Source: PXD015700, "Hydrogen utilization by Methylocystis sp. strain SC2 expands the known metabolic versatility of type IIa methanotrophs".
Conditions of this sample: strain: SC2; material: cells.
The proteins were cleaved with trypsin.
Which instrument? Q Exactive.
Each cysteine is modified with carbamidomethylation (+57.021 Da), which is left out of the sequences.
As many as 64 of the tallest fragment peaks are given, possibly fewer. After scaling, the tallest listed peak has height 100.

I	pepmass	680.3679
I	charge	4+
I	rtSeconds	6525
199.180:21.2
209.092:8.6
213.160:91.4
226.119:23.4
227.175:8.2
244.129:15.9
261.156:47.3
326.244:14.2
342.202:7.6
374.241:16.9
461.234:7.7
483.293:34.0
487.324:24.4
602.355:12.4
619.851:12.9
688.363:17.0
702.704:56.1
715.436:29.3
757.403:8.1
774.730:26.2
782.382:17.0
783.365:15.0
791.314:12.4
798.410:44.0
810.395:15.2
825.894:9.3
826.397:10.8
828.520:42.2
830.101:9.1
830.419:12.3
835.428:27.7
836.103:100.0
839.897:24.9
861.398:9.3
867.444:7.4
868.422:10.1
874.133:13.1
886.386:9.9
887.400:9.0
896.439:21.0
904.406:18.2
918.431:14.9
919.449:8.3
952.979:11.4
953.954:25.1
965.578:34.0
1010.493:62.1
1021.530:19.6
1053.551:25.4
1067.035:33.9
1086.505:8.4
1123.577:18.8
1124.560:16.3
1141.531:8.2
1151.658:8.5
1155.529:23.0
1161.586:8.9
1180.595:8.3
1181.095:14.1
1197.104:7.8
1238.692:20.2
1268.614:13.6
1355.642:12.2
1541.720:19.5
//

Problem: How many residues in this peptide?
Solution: 24 residues long.

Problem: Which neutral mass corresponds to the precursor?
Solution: In daltons, 2717.442, from (m/z − 1.00728) × 4.

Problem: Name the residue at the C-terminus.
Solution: Lysine (K)

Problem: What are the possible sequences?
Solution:
1) VILATDPDREGEAISWHLLDILNK - 99%

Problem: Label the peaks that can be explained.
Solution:
ion	m/z
y(22)+++	836.103
b(2)	213.160
y(18)+++	702.704
y(2)	261.156
y(21)+++	798.410
y(7)	828.520
y(8)++	483.293
y(8)	965.578
y(6)	715.436
y(20)+++	774.730
y(18)++	1053.551
y(4)	487.324
internal IL-CO	199.180
y(10)	1238.692
y(3)	374.241
y(2)-NH3	244.129
b(3)	326.244
y(10)++	619.851
y(5)	602.355
y(20)++	1161.586
y(9)	1151.658
internal IL	227.175
y(21)++	1197.104
internal LLD	342.202